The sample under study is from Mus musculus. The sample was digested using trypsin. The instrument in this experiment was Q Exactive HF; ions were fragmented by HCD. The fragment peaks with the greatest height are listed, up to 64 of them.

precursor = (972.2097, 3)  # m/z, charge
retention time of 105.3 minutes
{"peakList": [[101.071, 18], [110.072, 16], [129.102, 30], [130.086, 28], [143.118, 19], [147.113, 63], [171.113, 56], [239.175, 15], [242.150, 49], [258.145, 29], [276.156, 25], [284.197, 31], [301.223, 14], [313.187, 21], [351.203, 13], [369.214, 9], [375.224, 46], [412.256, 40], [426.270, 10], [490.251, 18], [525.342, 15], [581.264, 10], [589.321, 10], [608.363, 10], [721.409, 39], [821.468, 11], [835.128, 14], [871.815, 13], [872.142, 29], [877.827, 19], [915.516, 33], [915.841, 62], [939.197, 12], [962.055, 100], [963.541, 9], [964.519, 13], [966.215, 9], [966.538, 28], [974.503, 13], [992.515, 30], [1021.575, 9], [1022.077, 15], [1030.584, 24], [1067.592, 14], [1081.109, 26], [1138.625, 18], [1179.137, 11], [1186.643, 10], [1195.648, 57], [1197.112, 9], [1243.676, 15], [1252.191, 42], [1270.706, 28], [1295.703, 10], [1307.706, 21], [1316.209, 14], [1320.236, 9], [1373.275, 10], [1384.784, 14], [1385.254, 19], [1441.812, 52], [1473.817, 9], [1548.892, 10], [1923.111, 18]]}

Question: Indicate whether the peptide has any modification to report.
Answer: No modifications to list.

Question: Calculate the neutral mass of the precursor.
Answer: Result 2913.607 Da; calc: (m/z − 1.00728) × 3.

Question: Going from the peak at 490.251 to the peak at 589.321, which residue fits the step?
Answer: The difference is 99.070, which corresponds to valine (V), residue mass 99.068.

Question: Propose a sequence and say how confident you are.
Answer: VAIQLNDTHPALSIPELMRILVDVEK [firm, 99%]

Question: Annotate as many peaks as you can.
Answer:
962.055	y17++
147.113	y1
1195.648	y21++
171.113	b2
1441.812	y12
242.150	int(IQ)
375.224	y3
1252.191	y22++
412.256	b4
721.409	y12++
284.197	b3
129.102	y1-H2O
992.515	b9
258.145	y2-H2O
1270.706	b23++
966.538	parent-NH3+++
130.086	y1-NH3
1081.109	y19++
276.156	y2
1030.584	y18++
1307.706	y23-NH3++
313.187	int(AIQ)
143.118	a2
101.071	immonium Q
1138.625	y20++
490.251	y4
1923.111	y17
110.072	immonium H
1022.077	y18-NH3++
1243.676	y22-NH3++
525.342	b5
1316.209	y23++
974.503	b9-H2O
964.519	a9
821.468	y14++
589.321	y5
1186.643	y21-H2O++
608.363	y10++
426.270	int(AIQL)
369.214	int(PALS)
966.215	parent-H2O+++
1021.575	y18-H2O++
1320.236	b24++
1473.817	b14

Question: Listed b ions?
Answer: b2, b3, b4, b5, b9, b14, b23 and b24.

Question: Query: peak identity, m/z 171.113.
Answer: For m/z 171.113, the assignment is b2: the first 2 residues (VA), charge 1+.

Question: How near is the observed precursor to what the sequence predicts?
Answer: theoretical_mz=972.2072; error=+2.6 ppm.

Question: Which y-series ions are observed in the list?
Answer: y1, y2, y3, y4, y5, y10, y12, y14, y17, y18, y19, y20, y21, y22 and y23.